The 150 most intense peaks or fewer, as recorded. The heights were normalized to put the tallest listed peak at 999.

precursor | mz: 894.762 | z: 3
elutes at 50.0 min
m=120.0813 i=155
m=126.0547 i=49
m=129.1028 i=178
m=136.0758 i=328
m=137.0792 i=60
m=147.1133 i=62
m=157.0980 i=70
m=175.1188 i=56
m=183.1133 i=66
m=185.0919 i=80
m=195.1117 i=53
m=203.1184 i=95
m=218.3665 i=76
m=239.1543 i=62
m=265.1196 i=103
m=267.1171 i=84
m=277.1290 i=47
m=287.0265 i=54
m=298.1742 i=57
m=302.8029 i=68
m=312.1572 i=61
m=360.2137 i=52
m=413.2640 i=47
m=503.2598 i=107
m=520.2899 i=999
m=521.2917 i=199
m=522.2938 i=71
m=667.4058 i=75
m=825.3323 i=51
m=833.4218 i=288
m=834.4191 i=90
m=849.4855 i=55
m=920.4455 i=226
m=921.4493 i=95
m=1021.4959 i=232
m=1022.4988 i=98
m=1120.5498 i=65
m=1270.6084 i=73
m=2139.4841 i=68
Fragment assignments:
y1 +R	175.1188
y4 +PTF	520.2899
y7 +PTD	833.4218
y8 +S	920.4455
y9 +T	1021.4959
y10 +V	1120.5498
b2 +SP	185.0919
b3 +I	298.1742
b6 +QKI	667.4058
b11	1270.6084
y3-H2O^2	203.1184
y4-NH3	503.2598
a2	157.0980
immonium F	120.0813
immonium Y	136.0758
immonium Y isotope	137.0792
y4 isotope	521.2917
y4 2nd isotope	522.2938
y7 isotope	834.4191
y8 isotope	921.4493
y9 isotope	1022.4988
Hits:
1) SPIQKISEEEEYEVTSPTDPTFR - 90%
Chemical formula: C117H180N28O44; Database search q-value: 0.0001; Measured neutral mass: 2681.264 Da; Termini: one end was not made by the enzyme

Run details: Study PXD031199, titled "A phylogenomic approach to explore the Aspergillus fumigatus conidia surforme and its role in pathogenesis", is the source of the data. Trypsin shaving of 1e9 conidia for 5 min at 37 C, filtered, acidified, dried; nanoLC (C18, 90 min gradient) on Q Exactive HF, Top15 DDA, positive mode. The sample: material: conidial surface peptides (trypsin shaving); medium: potato dextrose agar. For digestion, trypsin was used. Instrument used: Q Exactive HF.